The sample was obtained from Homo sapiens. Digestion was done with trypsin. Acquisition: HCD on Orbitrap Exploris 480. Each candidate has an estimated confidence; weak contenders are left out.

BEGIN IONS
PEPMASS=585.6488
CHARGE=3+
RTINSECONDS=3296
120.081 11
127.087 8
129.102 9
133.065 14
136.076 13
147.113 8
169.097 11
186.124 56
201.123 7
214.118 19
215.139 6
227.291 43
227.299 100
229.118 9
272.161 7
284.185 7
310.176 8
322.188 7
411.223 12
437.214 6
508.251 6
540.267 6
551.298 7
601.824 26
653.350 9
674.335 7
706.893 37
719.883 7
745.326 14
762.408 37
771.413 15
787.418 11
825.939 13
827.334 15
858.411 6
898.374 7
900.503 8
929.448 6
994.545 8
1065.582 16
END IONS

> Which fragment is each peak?
147.113 y1; 310.176 y2; 411.223 y3; 540.267 y4; 653.350 y5; 994.545 y8; 1065.582 y9; 601.824 y10^2+; 706.893 y12^2+; 771.413 y13^2+; 214.118 b2; 129.102 y1-H2O; 762.408 y13-H2O^2+; 858.411 b8-H2O; 186.124 a2; 201.123 internal-VE-CO; 229.118 internal-VE; 322.188 internal-IHA; 437.214 internal-IHAD; 136.076 Imm-Y

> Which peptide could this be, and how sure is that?
1. NVEPIHADILLETYK (prob. 0.99)

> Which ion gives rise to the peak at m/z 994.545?
m/z: 994.545 | Ion: y8 | Description: the last 8 residues (DILLETYK), charge 1+